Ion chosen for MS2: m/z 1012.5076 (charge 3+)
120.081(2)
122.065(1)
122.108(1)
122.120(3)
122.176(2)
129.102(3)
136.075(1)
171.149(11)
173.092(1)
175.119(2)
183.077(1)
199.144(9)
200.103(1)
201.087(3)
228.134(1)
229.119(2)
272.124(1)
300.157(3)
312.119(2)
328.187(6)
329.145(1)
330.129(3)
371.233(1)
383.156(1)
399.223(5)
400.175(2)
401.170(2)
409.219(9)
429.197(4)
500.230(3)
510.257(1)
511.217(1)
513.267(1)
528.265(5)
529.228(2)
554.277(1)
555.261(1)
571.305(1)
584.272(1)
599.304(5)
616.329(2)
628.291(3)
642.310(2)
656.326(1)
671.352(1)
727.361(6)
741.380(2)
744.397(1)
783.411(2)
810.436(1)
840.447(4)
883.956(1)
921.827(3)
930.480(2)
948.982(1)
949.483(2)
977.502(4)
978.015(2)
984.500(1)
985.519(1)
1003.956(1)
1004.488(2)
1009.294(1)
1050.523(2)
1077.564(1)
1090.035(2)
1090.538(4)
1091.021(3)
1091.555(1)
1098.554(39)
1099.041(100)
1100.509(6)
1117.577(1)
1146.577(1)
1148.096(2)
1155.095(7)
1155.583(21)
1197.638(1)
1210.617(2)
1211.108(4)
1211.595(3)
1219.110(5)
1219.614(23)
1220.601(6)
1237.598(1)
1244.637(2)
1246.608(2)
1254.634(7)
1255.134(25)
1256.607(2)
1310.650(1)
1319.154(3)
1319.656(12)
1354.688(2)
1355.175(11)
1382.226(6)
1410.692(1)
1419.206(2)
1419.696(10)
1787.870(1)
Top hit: VVEAEAQIPMAMAEAFRNGNLGVLDYAR, 90%
Molecular formula: C132H211N37O41S2
Explained intensity: 36%
Bond coverage: 13 of 27
Protein's organism: Akkermansia muciniphila
Observed mass: 3034.501 Da
Explained peaks: {"175.119": "y1 +R", "409.219": "y3 +YA", "1077.564": "y10", "783.411": "y14(2+)", "948.982": "y17(2+) +MAE", "984.500": "y18(2+) +A", "1098.554": "y20(2+) +PM", "1155.095": "y21(2+) +I", "1219.110": "y22(2+) +Q", "1254.634": "y23(2+) +A", "1319.154": "y24(2+) +E", "1354.688": "y25(2+) +A", "1419.206": "y26(2+) +E", "199.144": "b2 +VV", "328.187": "b3 +E", "399.223": "b4 +A", "528.265": "b5 +E", "599.304": "b6 +A", "727.361": "b7 +Q", "840.447": "b8 +I", "1090.035": "y20-NH3(2+)", "1146.577": "y21-NH3(2+)", "1210.617": "y22-NH3(2+)", "1310.650": "y24-NH3(2+)", "1410.692": "y26-NH3(2+)", "510.257": "b5-H2O", "1050.523": "b10-H2O", "171.149": "a2", "272.124": "int(AEA)", "300.157": "int(VEA)", "312.119": "int(EAE-H2O)", "329.145": "int(EAQ)", "330.129": "int(EAE)", "401.170": "int(EAEA)", "429.197": "int(VEAE)", "120.081": "Imm-F", "136.075": "Imm-Y", "949.483": "y17(2+) 13C", "1090.538": "y20-NH3(2+) 13C", "1211.108": "y22-NH3(2+) 13C"}

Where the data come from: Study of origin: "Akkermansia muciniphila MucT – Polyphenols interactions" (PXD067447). Sample source (organism): Akkermansia muciniphila ATCC BAA-835. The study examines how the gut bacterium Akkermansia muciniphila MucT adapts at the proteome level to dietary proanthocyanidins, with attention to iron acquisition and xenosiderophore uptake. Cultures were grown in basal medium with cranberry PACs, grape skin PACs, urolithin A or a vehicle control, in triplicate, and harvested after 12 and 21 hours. Conditions of this sample: strain: MucT (ATCC BAA-835); material: cells; medium: basal medium; treatment: vehicle control; time: 21 h. Digestion: trypsin. MS2 spectra: HCD, acquired on Orbitrap Exploris 480.